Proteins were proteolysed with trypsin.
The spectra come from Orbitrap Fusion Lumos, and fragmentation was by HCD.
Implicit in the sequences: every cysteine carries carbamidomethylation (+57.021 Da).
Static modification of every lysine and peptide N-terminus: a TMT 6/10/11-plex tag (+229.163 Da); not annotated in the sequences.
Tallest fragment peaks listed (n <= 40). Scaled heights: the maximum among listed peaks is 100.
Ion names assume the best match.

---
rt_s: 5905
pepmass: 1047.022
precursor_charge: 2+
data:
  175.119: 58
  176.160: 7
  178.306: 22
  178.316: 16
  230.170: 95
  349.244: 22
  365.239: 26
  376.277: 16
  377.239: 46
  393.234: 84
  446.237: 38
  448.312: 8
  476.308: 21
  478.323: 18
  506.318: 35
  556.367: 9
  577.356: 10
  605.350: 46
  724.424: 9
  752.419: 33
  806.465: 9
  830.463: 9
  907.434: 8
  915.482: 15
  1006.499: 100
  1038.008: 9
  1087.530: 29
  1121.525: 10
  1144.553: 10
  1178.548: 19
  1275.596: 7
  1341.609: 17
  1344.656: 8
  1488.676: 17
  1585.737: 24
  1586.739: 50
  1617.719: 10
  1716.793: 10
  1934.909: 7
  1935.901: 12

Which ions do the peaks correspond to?
175.119 y1 +R
1006.499 y10
1121.525 y11 +N(deam)
1178.548 y12 +G
1341.609 y13 +Y
1488.676 y14 +F
1617.719 y15 +E
1716.793 y16 +V
377.239 b1 +F
476.308 b2 +V
605.350 b3 +E
752.419 b4 +F
915.482 b5 +Y
1087.530 b7 +GN(deam)
1144.553 b8 +G
1275.596 b9 +M
349.244 a1
448.312 a2
577.356 a3
724.424 a4
1038.008 parent-H2O++
230.170 tag ion

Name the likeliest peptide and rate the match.
FVEFYGN(deam)GMSGLSLADR (0.90)

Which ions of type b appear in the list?
b1, b2, b3, b4, b5, b7, b8 and b9.

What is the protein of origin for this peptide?
Aconitate hydratase 3, mitochondrial (ACO3, Q9SIB9), residues 373 to 389; it is shared, with other genes numbering 1.

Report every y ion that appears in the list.
y1, y10, y11, y12, y13, y14, y15 and y16.

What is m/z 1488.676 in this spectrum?
m/z 1488.676 is labelled y14, which refers to the last 14 residues (FYGNGMSGLSLADR), charge 1+.